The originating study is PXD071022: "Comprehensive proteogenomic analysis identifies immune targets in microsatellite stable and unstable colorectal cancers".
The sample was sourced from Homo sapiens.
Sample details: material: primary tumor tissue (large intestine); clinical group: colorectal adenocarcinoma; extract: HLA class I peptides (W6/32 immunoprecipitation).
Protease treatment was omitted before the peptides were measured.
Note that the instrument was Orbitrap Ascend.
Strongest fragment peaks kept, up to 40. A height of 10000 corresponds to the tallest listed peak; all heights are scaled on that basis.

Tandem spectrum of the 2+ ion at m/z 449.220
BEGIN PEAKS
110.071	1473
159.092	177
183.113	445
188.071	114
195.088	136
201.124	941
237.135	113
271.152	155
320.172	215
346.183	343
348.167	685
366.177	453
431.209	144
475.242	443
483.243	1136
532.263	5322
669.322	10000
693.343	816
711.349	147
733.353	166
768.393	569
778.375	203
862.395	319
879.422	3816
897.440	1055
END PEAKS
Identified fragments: 475.242 (y4); 532.263 (y5 +G); 669.322 (y6 +H); 768.393 (y7 +V); 366.177 (b3 +EVH); 693.343 (b7); 348.167 (b3-H2O); 201.124 (a2); 195.088 (internal-HG); 237.135 (internal-VH); 271.152 (internal-GGR); 110.071 (imm(H)); 159.092 (imm(W))
Suggested sequence: EVHGGRGW
ID confidence: firm
Modified residues: none | Elemental formula: C39H56N14O11 | Monoisotopic mass: 896.4253 Da | Share of listed intensity explained: 72% | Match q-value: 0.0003 | Protein's organism: Homo sapiens | Observed mass: 896.425 Da | Stretches of unproven order: G5-G7